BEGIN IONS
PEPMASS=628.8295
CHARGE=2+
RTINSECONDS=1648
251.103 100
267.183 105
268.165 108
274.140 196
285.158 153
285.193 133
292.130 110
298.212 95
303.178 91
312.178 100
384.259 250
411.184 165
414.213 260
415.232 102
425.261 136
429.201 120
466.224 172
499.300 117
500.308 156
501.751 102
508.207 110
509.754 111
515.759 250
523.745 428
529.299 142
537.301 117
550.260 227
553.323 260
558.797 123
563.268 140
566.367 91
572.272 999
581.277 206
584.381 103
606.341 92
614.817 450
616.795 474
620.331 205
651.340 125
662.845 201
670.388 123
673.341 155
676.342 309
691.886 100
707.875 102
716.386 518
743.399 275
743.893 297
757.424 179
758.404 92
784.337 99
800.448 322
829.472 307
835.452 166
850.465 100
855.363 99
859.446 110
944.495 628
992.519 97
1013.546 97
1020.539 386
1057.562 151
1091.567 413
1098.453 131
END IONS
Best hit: GKVVSITDYGAF (80%)
Measured neutral mass: 1255.644 Da
Labelled peaks:
267.183,b3-18
268.165,b3-17
285.193,b3
384.259,b4
566.367,b6-18
584.381,b6
800.448,b8
1020.539,b10
1091.567,b11

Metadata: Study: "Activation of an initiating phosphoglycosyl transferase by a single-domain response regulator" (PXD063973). The biological source of the sample is Myxococcus xanthus DK 1622. Experimental condition: strain: DK1622 background; material: cells. The digest was prepared with trypsin. Note that the data were acquired on Orbitrap Exploris 480 with HCD fragmentation.